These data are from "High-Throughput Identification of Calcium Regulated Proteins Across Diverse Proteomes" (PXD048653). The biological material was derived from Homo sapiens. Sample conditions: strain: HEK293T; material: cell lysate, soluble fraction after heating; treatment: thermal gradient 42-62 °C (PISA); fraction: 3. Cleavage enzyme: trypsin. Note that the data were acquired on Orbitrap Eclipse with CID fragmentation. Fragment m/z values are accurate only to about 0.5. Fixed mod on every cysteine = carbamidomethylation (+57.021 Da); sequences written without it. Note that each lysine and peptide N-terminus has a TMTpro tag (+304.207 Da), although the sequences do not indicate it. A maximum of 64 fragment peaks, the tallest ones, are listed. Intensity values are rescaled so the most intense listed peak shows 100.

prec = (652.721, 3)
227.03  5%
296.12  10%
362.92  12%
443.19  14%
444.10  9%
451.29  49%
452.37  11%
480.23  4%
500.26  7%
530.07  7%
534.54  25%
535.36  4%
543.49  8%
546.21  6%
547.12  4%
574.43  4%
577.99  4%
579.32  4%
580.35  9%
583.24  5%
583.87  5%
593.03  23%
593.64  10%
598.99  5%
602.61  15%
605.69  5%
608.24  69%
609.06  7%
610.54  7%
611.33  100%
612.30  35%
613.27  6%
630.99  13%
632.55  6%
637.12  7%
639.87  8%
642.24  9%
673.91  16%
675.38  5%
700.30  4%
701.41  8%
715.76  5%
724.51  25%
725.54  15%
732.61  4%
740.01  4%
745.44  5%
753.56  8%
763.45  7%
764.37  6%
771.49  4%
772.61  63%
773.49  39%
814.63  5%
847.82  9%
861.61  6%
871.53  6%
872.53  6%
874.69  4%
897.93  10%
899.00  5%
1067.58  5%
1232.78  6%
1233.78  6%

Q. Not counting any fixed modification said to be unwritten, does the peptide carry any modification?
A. Negative.

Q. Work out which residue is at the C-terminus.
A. Lysine, written K.

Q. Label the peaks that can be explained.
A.
* 451.29 = y1+ +K
* 611.33 = y2+ +C
* 724.51 = y3+ +I
* 362.92 = y3++
* 871.53 = y4+ +F
* 593.03 = y7++ +PES
* 546.21 = b2+ +LQ
* 772.61 = b4+ +LL
* 543.49 = b7++ +PES
* 1232.78 = b8+ +F
* 753.56 = b10++ +IC
* 534.54 = b7-H2O++
* 608.24 = b8-H2O++
* 452.37 = y1+ iso1
* 612.30 = y2+ iso1
* 725.54 = y3+ iso1
* 773.49 = b4+ iso1
* 1233.78 = b8+ iso1

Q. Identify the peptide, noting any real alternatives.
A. LQLLPESFICK
Assignment confidence: almost certain, 99%
Other contenders: none

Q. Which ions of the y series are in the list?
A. y1, y2, y3, y4 and y7.

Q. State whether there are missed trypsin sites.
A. Zero.

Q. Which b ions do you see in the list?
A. b2, b4, b7, b8 and b10.